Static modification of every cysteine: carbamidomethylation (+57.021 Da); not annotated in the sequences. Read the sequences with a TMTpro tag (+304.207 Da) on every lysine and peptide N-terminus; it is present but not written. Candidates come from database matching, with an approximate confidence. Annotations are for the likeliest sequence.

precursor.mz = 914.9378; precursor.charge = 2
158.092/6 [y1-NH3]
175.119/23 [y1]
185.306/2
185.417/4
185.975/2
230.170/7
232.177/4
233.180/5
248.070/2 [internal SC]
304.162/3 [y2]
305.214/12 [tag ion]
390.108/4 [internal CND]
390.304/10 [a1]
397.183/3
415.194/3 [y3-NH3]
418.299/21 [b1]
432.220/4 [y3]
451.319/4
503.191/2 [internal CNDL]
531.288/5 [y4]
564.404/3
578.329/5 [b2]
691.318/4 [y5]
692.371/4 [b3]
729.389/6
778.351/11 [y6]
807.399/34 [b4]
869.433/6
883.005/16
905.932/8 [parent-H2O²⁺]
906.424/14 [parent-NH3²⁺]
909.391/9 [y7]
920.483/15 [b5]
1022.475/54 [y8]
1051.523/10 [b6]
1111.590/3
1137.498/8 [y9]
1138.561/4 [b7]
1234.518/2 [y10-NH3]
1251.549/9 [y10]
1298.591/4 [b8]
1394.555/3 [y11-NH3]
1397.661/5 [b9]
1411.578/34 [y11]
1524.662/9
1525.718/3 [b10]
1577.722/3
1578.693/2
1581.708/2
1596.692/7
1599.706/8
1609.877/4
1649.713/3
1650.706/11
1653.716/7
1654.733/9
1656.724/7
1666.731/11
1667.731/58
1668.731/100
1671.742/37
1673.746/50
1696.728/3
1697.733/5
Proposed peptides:
* LCNDLMSCVQER, probability 0.99
PTMs: only the fixed ones; Theoretical neutral mass: 1827.8602 Da; Explained intensity: 46%; Bonds covered: 11 of 11; Source protein: Protein kinase C and casein kinase substrate in neurons protein 1 (Pacsin1, Q61644); Position in protein: 35-46; Organism: Mus musculus; Observed mass: 1827.861 Da; Order not fixed by the main ion series: none

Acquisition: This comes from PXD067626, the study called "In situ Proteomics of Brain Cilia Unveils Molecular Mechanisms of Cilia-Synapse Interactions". Source species: Mus musculus. Recorded for this sample: extract: streptavidin-enriched biotinylated proteins; fraction: fraction 5. Peptides were produced with trypsin as the protease. Fragment ions were generated by HCD.